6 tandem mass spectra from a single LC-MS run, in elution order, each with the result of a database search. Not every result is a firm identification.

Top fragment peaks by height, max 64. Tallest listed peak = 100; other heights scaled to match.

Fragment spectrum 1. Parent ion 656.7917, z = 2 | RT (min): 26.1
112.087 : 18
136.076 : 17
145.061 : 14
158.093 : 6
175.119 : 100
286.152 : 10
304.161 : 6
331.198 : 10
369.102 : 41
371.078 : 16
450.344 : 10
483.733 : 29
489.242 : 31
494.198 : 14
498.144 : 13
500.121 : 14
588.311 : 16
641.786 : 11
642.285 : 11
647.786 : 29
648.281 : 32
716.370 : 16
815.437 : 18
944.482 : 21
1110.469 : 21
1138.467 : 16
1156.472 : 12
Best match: SGSDEVQVGQER with a sodium ion in place of a proton (+21.982 Da) (unlocalised)
Estimated confidence: probable, 90%
Other possibilities: none in contention
Precursor neutral mass: 1311.569 Da
Ion assignments: 112.087 (immonium R-NH3); 145.061 (b2); 158.093 (y1-NH3); 175.119 (y1); 286.152 (y2-H2O); 304.161 (y2); 369.102 (b4); 489.242 (y4); 498.144 (b5); 588.311 (y5); 647.786 (p-H2O++); 648.281 (p-NH3++); 716.370 (y6); 815.437 (y7); 944.482 (y8); 1110.469 (a11); 1138.467 (b11)

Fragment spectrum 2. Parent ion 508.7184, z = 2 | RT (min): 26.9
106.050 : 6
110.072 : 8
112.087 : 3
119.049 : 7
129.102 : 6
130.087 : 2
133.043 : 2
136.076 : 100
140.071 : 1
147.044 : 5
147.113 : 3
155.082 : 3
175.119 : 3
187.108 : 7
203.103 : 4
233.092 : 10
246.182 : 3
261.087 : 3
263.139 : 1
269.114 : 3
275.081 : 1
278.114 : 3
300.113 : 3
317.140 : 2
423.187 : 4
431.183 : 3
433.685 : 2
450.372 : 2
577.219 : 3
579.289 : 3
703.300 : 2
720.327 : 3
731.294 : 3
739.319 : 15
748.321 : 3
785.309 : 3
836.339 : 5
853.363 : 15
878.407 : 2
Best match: YNC[Carbamidomethyl]RPGYS
Estimated confidence: secure, 99%
Other possibilities: none in contention
Chemical formula: C43H61N13O14S
Error: +4.0 ppm
Precursor neutral mass: 1015.422 Da
Ion assignments: 106.050 (y1); 112.087 (immonium R-NH3); 133.043 (immonium C(cam)); 136.076 (immonium Y); 155.082 (int(PG)); 261.087 (b2-NH3); 269.114 (y2); 275.081 (int(NC[Carbamidomethyl])); 278.114 (b2); 317.140 (int(C[Carbamidomethyl]R)); 423.187 (y4); 431.183 (int(NC[Carbamidomethyl]R)); 577.219 (b4-NH3); 579.289 (y5); 720.327 (a6); 731.294 (b6-NH3); 739.319 (y6); 748.321 (b6); 836.339 (y7-NH3); 853.363 (y7)

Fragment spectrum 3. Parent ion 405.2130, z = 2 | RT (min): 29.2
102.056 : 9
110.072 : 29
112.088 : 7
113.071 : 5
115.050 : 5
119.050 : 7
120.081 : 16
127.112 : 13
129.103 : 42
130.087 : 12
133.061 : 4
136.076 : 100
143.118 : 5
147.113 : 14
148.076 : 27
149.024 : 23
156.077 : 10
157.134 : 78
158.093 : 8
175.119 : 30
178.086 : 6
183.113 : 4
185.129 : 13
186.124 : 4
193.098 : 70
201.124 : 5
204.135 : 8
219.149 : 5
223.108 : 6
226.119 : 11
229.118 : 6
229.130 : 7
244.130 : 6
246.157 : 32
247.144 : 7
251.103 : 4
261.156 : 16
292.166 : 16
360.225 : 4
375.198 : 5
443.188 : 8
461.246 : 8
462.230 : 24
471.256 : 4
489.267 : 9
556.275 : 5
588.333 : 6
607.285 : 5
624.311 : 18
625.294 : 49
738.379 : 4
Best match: ALYSQ[Deamidated]AR
Estimated confidence: secure, 99%
Other possibilities: none in contention
Chemical formula: C35H56N10O12
Error: +4.4 ppm
Precursor neutral mass: 808.411 Da
Ion assignments: 112.088 (immonium R-NH3); 136.076 (immonium Y); 157.134 (a2); 158.093 (y1-NH3); 175.119 (y1); 185.129 (b2); 223.108 (y4-NH3++); 229.130 (y2-NH3); 246.157 (y2); 251.103 (int(YS)); 375.198 (y3); 462.230 (y4); 607.285 (y5-H2O); 625.294 (y5); 738.379 (y6)

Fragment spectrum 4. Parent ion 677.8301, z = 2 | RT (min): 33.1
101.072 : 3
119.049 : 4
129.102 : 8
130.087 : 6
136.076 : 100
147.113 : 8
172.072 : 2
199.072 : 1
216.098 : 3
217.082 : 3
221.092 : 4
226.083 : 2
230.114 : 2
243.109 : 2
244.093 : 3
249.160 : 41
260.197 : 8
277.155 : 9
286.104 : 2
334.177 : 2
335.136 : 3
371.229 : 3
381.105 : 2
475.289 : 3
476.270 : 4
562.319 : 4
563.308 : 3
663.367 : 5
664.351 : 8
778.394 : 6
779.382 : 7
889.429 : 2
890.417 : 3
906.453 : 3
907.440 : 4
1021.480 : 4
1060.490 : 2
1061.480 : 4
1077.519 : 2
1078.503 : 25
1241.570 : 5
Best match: IYGNQ[Deamidated]DTSSQLK
Estimated confidence: uncertain, 40%
Other possibilities: IYGNQDTSSQ[Deamidated]LK, outside chance, 25%; IYGN[Deamidated]QDTSSQLK, outside chance, 25%
Same sequence; the site is what is uncertain.
Precursor neutral mass: 1353.646 Da
Ion assignments, assuming the first: 101.072 (immonium Q); 129.102 (y1-H2O); 130.087 (y1-NH3); 136.076 (immonium Y); 147.113 (y1); 172.072 (int(GN)); 199.072 (int(DT-H2O)); 216.098 (int(SQ)); 217.082 (int(DT)); 221.092 (int(YG)); 244.093 (int(NQ[Deamidated])); 249.160 (a2); 260.197 (y2); 277.155 (b2); 334.177 (b3); 335.136 (int(YGN)); 371.229 (y3-NH3); 475.289 (y4); 562.319 (y5); 663.367 (y6); 778.394 (y7); 889.429 (y8-H2O); 890.417 (y8-NH3); 907.440 (y8); 1021.480 (y9); 1060.490 (y10-H2O); 1061.480 (y10-NH3); 1078.503 (y10); 1241.570 (y11)

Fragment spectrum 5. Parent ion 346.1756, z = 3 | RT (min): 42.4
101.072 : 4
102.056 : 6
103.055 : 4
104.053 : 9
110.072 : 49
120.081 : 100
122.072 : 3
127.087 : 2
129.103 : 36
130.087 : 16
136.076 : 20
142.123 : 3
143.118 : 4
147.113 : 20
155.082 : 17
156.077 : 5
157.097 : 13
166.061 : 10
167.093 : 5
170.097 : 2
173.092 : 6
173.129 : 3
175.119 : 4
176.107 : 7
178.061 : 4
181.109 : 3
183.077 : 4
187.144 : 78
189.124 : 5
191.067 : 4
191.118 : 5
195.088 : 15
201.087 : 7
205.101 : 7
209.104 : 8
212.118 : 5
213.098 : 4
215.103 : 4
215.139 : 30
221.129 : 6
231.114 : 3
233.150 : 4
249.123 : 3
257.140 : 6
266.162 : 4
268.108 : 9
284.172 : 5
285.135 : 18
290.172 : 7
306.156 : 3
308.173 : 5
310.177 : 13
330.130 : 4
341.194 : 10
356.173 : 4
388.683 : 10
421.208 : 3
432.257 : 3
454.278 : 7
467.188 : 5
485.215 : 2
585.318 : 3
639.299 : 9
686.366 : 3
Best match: LFHAEEYK
Estimated confidence: favoured, 70%
Other possibilities: none of these, outside chance, 30%
Precursor neutral mass: 1035.505 Da
Ion assignments: 102.056 (immonium E); 110.072 (immonium H); 120.081 (immonium F); 129.103 (y1-H2O); 130.087 (y1-NH3); 136.076 (immonium Y); 147.113 (y1); 310.177 (y2); 330.130 (int(AEE)); 356.173 (int(FHA)); 388.683 (y6++); 421.208 (y3-H2O); 467.188 (int(HAEE)); 485.215 (int(FHAE)); 639.299 (y5)

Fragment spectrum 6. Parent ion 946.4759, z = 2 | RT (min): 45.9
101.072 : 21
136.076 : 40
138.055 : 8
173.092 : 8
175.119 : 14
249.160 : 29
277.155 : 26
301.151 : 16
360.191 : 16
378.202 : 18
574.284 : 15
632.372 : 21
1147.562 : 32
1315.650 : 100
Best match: YLTAQPAPSSEDLSVASR
Estimated confidence: probable, 90%
Other possibilities: none in contention
Chemical formula: C81H130N22O30
Error: +2.6 ppm
Precursor neutral mass: 1890.937 Da
Ion assignments: 101.072 (immonium Q); 136.076 (immonium Y); 173.092 (int(TA)); 175.119 (y1); 249.160 (a2); 277.155 (b2); 301.151 (int(TAQ)); 360.191 (b3-H2O); 378.202 (b3); 574.284 (y11++); 632.372 (y6); 1147.562 (y11); 1315.650 (y13)

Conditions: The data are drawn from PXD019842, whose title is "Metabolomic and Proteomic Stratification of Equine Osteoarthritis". The sample was taken from Equus caballus. Proteins were subjected to digestion with trypsin. Analysis was carried out on Q Exactive.